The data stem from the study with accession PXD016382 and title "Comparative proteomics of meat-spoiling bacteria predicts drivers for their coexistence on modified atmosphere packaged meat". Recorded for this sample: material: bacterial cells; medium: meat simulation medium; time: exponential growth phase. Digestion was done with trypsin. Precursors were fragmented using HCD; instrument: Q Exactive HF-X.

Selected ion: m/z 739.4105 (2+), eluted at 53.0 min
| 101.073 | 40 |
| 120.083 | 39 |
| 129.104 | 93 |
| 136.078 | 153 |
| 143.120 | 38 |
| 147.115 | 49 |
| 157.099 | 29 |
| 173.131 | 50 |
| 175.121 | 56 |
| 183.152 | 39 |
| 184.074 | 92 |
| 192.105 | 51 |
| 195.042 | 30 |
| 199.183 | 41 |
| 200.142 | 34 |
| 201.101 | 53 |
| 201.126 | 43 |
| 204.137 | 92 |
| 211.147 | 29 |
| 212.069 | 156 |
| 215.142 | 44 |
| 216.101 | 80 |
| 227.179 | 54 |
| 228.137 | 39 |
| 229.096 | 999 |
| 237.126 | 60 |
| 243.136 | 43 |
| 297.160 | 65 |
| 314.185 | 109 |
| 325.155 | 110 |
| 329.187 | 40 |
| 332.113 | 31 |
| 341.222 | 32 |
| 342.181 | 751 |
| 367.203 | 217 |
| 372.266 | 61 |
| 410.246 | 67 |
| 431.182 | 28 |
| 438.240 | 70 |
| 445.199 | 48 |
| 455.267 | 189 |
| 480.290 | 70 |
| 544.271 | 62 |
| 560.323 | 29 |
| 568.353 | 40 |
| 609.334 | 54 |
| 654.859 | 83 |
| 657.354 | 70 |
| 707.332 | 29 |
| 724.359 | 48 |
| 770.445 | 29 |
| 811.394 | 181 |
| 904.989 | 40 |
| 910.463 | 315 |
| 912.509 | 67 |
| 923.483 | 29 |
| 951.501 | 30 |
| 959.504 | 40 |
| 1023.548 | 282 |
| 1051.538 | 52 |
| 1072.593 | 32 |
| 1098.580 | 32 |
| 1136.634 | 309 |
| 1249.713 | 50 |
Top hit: NNILIVSDEIYGK [99%]
Modified residues: none
Calculated monoisotopic mass: 1476.7824 Da
Share of listed intensity explained: 76%
Bonds covered: 11 of 12
Source protein: Aminotransferase (RAK27_17660, A0AAW9K716)
Residues: 197-209
Precursor neutral mass: 1476.806 Da
Stretches of unproven order: none
Matched peaks:
y1-H2O 129.104
Y immonium 136.078
y1 147.115
IL-CO internal 199.183
NI-CO internal 200.142
a2 201.101
y2 204.137
b2-NH3 212.069
EI-CO internal 215.142
IL internal 227.179
NI internal 228.137
b2 229.096
EI internal 243.136
a3 314.185
b3-NH3 325.155
SDE internal 332.113
NIL internal 341.222
b3 342.181
y3 367.203
VSDE internal 431.182
b4-NH3 438.240
SDEI internal 445.199
b4 455.267
y4 480.290
b5 568.353
y5 609.334
y6-NH3 707.332
y6 724.359
y7 811.394
y8 910.463
y9 1023.548
y10 1136.634
y11 1249.713